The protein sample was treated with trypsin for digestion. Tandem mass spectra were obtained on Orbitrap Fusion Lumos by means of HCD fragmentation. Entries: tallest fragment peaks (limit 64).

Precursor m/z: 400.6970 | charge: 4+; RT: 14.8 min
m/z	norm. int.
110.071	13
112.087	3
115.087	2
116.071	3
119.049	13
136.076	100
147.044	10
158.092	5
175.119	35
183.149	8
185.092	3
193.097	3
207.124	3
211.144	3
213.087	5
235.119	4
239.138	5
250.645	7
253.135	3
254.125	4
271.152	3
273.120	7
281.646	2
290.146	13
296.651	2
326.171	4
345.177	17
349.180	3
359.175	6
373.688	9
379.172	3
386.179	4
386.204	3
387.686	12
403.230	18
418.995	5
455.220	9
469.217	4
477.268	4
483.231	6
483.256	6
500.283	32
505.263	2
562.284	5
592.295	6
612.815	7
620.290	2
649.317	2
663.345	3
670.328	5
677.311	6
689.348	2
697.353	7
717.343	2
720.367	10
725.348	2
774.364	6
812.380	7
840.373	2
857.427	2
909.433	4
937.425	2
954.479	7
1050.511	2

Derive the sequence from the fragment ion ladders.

Charge 4+ and m/z 400.6970 put the neutral mass of the precursor at 1598.759 Da.

y-ion ladder, read starting at the C-terminus, from H2O plus a proton (19.018):
y1 175.119: +156.101 = R
y2 290.146: +115.027 = D
y3 403.230: +113.084 = L/I
y4 500.283: +97.053 = P
y5 663.345: +163.062 = Y
y6 720.367: +57.022 = G
y7 857.427: +137.060 = H
y8 954.479: +97.052 = P
Remaining mass between the last y ion and MH+: 645.29 = residues not identified by this step

Putting the steps together: [645.29]PHGYPLDR. This is not a full sequence. Mass does not tell L from I, so L stands for either.

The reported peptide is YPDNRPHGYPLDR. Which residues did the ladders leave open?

645.29 = YPDNR (calculated 645.287)
The peptide's calculated mass is 1598.759 Da.

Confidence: almost certain, 99%
Fragment annotation: 175.119 = y1; 290.146 = y2; 403.230 = y3; 500.283 = y4; 250.645 = y4^2; 663.345 = y5; 720.367 = y6; 857.427 = y7; 954.479 = y8; 612.815 = y10^2; 670.328 = y11^2; 937.425 = b8; 469.217 = b8^2; 158.092 = y1-17; 273.120 = y2-17; 386.204 = y3-17; 483.256 = y4-17; 909.433 = a8; 183.149 = int(PL-28); 185.092 = int(PD-28); 207.124 = int(PH-28); 211.144 = int(PL); 213.087 = int(PD); 235.119 = int(PH); 271.152 = int(NR); 326.171 = int(PLD); 386.179 = int(DNR); 483.231 = int(PDNR); 505.263 = int(NRPH); 717.343 = int(PDNRPH); 110.071 = Imm-H; 112.087 = Imm-R-17; 136.076 = Imm-Y